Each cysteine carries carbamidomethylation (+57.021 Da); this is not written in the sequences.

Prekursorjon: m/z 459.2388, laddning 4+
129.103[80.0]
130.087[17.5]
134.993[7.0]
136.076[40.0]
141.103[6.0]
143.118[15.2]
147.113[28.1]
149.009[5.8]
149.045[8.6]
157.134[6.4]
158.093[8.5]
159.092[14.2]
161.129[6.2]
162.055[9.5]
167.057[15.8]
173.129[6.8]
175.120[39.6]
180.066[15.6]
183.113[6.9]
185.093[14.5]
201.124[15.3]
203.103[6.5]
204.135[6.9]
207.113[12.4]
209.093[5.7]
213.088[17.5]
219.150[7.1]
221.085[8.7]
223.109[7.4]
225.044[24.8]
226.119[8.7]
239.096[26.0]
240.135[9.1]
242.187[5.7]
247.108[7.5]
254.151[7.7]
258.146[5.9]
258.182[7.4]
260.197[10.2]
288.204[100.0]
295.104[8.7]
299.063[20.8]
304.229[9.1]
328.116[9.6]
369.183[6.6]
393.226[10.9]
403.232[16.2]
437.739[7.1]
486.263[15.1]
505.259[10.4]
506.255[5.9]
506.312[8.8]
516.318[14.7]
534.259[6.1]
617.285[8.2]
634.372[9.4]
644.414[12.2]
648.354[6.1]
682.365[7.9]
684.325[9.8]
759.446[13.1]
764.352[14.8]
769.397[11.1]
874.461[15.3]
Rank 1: TEKEEFVPDDKIDLR
Estimated probability: 0.99
Modifications: none; Molecular formula: C80H128N20O29; Mass error: +5.7 ppm; Matched intensity: 35%; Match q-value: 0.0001; Stretches of unproven order: T1-E5
What each peak is: 158.093 -> y1-NH3, 175.120 -> y1, 203.103 -> a2, 213.088 -> b2-H2O, 288.204 -> y2, 328.116 -> PDD internal, 403.232 -> y3, 437.739 -> y7(2+), 486.263 -> y8(2+), 516.318 -> y4, 534.259 -> KEEF internal, 617.285 -> b5, 644.414 -> y5, 684.325 -> PDDKID internal, 759.446 -> y6, 764.352 -> b6, 874.461 -> y7

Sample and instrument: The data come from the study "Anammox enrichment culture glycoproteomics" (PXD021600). The study's record names Candidatus Kuenenia stuttgartensis and Candidatus Brocadia sapporoensis. Sample conditions: material: enrichment culture biomass. Proteins were cut into peptides with trypsin. Spectra from Q Exactive, fragmentation method HCD.